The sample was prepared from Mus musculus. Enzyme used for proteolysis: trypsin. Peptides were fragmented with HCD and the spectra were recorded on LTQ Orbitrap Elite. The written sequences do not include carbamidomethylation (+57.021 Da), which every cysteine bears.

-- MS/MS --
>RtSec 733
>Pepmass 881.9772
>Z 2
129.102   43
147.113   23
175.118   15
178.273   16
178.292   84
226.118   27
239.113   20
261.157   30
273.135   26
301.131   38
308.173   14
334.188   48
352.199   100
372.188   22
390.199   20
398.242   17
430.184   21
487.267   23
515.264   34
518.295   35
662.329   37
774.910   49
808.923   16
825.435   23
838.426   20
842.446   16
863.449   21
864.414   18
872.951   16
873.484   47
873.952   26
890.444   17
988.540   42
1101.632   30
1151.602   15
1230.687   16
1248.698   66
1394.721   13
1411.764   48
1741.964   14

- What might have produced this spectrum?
  ITHYFIDLNKKENK, probability 0.99

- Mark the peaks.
  147.113 y1, 261.157 y2, 390.199 y3, 518.295 y4, 988.540 y8, 1101.632 y9, 1248.698 y10, 1411.764 y11, 774.910 y12^2, 825.435 y13^2, 352.199 b3, 515.264 b4, 662.329 b5, 890.444 b7, 808.923 b13^2, 129.102 y1-H2O, 372.188 y3-H2O, 1230.687 y10-H2O, 1394.721 y11-NH3, 334.188 b3-H2O, 487.267 a4, 239.113 int TH, 273.135 int HY-CO, 301.131 int HY

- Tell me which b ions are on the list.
  b3, b4, b5, b7 and b13.

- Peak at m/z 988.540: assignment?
  The peak at m/z 988.540 belongs to y8, i.e. the last 8 residues (DLNKKENK), charge 1+.